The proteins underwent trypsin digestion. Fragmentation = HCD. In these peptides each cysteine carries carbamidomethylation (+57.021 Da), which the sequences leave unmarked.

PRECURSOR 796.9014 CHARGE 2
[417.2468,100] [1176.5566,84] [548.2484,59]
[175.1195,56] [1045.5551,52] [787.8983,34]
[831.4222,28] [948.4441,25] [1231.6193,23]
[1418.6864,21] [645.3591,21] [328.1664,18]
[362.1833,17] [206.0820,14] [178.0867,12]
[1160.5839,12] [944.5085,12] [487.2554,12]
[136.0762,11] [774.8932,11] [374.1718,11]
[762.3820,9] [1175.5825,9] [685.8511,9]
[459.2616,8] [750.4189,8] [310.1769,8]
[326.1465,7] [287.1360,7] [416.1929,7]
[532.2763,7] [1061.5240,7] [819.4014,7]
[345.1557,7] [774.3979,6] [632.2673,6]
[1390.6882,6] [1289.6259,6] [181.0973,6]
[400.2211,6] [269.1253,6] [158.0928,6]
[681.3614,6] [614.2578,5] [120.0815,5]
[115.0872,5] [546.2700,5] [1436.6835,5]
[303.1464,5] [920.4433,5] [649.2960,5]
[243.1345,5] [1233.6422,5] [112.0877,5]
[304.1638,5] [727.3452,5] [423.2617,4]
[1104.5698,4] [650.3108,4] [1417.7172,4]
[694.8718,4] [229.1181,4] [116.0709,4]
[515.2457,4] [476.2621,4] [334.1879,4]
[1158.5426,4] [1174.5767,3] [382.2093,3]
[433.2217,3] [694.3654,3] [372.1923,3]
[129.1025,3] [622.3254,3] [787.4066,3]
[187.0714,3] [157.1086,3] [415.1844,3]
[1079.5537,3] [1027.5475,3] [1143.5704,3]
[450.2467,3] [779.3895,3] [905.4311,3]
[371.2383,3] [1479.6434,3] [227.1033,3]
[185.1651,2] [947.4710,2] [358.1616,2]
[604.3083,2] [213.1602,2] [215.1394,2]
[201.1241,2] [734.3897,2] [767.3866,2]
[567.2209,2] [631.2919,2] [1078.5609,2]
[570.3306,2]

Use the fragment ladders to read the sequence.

Precursor neutral mass is 1591.788 Da (m/z 796.9014, charge state 2+).

y series, reading in from the C-terminus, initial value water plus a proton (19.018):
y1 175.1195: +156.1017 = R
y2 304.1638: +129.0443 = E
y3 417.2468: +113.0830 = L/I
y4 532.2763: +115.0295 = D
y5 645.3591: +113.0828 = L/I
y6 774.3979: +129.0388 = E
y7 831.4222: +57.0243 = G
y8 944.5085: +113.0863 = L/I
y9 1045.5551: +101.0466 = T
y10 1160.5839: +115.0288 = D
y11 1231.6193: +71.0354 = A
Taking the last y ion from MH+ leaves 361.18 = an unassigned stretch

With a proton (1.007) as the starting point, the b ladder from the N-terminus reads:
b1 206.0820: +205.0747 = Y with the terminal +42.01
b2 362.1833: +156.1013 = R
b3 433.2217: +71.0384 = A
b4 548.2484: +115.0267 = D
b5 649.2960: +101.0476 = T
b6 762.3820: +113.0860 = L/I
b7 819.4014: +57.0194 = G
b8 948.4441: +129.0427 = E
b9 1061.5240: +113.0799 = L/I
b10 1176.5566: +115.0326 = D
b12 1418.6864: +242.1298 = a gap (could be E + L/I, or K + N, in either order)
Beyond the last b ion, up to the whole peptide (MH+, less water): 156.10 = R

(ac)-YRADTLGELDLER is the matched peptide, and its calculated mass is 1591.784 Da. The ladders do not distinguish L from I.

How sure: 99%
Peak annotations: 175.1195 [y1] | 304.1638 [y2] | 417.2468 [y3] | 532.2763 [y4] | 645.3591 [y5] | 774.3979 [y6] | 831.4222 [y7] | 944.5085 [y8] | 1045.5551 [y9] | 1160.5839 [y10] | 1231.6193 [y11] | 694.3654 [y12^2+] | 206.0820 [b1] | 362.1833 [b2] | 433.2217 [b3] | 548.2484 [b4] | 649.2960 [b5] | 762.3820 [b6] | 819.4014 [b7] | 948.4441 [b8] | 1061.5240 [b9] | 1176.5566 [b10] | 1418.6864 [b12] | 157.1086 [y1-H2O] | 158.0928 [y1-NH3] | 287.1360 [y2-NH3] | 400.2211 [y3-NH3] | 515.2457 [y4-NH3] | 1027.5475 [y9-H2O] | 685.8511 [y12-NH3^2+] | 345.1557 [b2-NH3] | 416.1929 [b3-NH3] | 631.2919 [b5-H2O] | 632.2673 [b5-NH3] | 1158.5426 [b10-H2O] | 178.0867 [a1] | 334.1879 [a2] | 734.3897 [a6] | 1390.6882 [a12] | 787.8983 [p-H2O^2+] | 187.0714 [int. AD] | 201.1241 [int. LD-CO] | 215.1394 [int. TL] | 229.1181 [int. LD] | 243.1345 [int. EL] | 358.1616 [int. ELD] | 415.1844 [int. GELD] | 112.0877 [immonium R-NH3] | 136.0762 [immonium Y] | 694.8718 [y12^2+ isotope]